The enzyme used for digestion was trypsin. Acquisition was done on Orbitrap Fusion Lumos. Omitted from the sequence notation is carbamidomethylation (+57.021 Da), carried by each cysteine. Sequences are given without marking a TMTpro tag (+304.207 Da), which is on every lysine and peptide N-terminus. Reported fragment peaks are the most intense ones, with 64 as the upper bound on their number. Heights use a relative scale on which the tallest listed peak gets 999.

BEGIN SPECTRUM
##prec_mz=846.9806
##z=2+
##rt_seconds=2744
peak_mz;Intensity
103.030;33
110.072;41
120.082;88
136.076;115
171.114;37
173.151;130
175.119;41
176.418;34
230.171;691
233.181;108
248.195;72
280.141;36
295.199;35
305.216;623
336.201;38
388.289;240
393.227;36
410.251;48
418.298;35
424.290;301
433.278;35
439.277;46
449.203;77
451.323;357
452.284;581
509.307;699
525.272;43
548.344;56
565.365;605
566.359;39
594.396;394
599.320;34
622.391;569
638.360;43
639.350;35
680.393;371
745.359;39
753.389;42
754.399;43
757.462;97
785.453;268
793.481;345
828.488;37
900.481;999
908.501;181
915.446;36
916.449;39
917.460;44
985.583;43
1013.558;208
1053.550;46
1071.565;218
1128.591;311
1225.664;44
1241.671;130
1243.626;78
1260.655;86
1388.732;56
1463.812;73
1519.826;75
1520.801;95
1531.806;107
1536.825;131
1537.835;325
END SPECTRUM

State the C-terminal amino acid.
Lysine, symbol K.

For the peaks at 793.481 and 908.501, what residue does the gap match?
The gap equals 115.020 and corresponds to aspartate (D), which has a residue mass of 115.027.

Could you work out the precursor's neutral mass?
First m/z − 1.00728, then × 2: 1691.947 Da.

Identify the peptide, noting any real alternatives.
FGIYDIDNK (99%)

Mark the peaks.
120.082 immonium F
136.076 immonium Y
171.114 internal-GI
305.216 cleaved tag
424.290 a1
449.203 internal-GIYD
451.323 y1
452.284 b1
509.307 b2
548.344 y2-NH3
565.365 y2
594.396 a3
622.391 b3
680.393 y3
757.462 a4
785.453 b4
793.481 y4
900.481 b5
908.501 y5
1013.558 b6
1053.550 y6-H2O
1071.565 y6
1128.591 b7
1241.671 y8